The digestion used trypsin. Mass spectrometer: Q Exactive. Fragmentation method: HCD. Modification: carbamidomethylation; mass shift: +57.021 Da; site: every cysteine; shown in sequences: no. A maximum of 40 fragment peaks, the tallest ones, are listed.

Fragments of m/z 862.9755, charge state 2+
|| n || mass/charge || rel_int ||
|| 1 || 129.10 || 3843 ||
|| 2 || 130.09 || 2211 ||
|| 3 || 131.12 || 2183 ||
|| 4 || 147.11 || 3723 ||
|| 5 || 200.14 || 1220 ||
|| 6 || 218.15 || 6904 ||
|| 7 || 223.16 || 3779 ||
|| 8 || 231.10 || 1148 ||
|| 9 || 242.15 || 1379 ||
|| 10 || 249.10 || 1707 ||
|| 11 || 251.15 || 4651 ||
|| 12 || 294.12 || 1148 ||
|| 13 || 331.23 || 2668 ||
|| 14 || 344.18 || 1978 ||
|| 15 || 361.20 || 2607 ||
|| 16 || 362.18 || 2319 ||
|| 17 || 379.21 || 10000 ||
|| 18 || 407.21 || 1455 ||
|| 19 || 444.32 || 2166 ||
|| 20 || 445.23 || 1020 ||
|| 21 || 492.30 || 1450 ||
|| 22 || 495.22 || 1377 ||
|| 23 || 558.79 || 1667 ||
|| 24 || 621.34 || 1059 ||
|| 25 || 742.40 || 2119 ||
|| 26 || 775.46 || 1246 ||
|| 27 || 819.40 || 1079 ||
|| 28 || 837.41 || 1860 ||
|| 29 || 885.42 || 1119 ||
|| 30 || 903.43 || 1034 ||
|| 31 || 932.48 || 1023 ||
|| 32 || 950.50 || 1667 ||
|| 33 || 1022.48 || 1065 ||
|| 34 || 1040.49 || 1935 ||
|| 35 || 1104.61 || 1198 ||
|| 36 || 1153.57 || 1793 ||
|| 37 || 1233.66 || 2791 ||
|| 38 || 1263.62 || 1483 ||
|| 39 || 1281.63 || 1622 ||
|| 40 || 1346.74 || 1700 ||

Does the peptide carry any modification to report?
No, nothing to report.

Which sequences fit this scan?
LQHLEDTLTTELIAK
ID confidence: 99%
Alternatives: none

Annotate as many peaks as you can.
* 379.21 = b3+
* 218.15 = y2+
* 251.15 = internal HL
* 129.10 = y1-H2O+
* 223.16 = internal HL-CO
* 147.11 = y1+
* 1233.66 = y11+
* 331.23 = y3+
* 361.20 = b3-H2O+
* 362.18 = b3-NH3+
* 130.09 = y1-NH3+
* 444.32 = y4+
* 742.40 = y13++
* 837.41 = b7+
* 1346.74 = y12+
* 950.50 = b8+
* 1281.63 = b11+
* 1263.62 = b11-H2O+
* 492.30 = b4+
* 242.15 = b2+
* 495.22 = internal HLED
* 775.46 = y7+
* 200.14 = y2-H2O+
* 1104.61 = y10+
* 231.10 = internal TE
* 819.40 = b7-H2O+
* 621.34 = b5+
* 932.48 = b8-H2O+
* 445.23 = internal LTTE